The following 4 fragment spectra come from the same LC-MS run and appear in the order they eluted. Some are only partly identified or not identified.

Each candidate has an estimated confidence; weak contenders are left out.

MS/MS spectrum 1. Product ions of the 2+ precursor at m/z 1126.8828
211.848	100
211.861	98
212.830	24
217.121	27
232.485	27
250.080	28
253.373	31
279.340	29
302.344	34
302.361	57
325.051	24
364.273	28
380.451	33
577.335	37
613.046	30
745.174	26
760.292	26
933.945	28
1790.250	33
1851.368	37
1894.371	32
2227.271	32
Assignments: -
Candidate: no confident match
Observed mass: 2251.751 Da

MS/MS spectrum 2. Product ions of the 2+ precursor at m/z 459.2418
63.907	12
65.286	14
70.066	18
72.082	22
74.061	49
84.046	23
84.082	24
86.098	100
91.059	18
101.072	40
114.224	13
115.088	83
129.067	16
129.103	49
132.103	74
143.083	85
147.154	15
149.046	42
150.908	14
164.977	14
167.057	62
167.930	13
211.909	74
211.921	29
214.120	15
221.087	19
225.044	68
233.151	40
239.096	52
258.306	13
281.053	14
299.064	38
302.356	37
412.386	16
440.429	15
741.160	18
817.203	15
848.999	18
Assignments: -
Candidate: unidentified
Observed mass: 916.469 Da

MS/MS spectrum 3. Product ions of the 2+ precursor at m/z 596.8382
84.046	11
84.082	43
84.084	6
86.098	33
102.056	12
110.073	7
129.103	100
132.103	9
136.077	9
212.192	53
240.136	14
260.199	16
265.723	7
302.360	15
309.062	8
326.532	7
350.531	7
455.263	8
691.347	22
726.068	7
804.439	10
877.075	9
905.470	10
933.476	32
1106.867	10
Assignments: -
Candidate: no reliable match
Observed mass: 1191.662 Da

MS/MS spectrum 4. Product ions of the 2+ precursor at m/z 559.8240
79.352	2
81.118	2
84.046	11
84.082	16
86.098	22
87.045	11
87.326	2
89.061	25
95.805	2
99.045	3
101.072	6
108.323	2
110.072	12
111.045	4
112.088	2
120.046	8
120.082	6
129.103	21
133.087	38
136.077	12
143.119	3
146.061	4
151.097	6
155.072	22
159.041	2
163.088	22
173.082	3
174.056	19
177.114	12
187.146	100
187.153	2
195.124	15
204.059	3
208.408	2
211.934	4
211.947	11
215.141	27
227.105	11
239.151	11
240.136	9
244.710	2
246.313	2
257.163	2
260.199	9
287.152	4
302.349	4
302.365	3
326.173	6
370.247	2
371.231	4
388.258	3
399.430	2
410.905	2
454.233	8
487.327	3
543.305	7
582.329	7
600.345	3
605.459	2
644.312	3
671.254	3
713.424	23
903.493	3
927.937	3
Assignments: -
Candidate: not identified
Observed mass: 1117.633 Da

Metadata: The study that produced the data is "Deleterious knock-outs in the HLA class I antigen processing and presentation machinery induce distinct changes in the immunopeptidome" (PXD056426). Derived from Homo sapiens. HLA-I complexes immunoprecipitated with cross-linked W6/32 antibody from 10^8 cells, C18 desalting, iRT spike-in; Easy-nLC 1200 with 450 mm C18 column, 120 min gradient, Q Exactive HF-X, DDA Top20 and DIA. Recorded for this sample: strain: HAP1; material: cultured cells; extract: HLA class I immunopeptides (W6/32 immunoprecipitation). Digestion: none; peptides measured without protease treatment. The fragments were produced by HCD.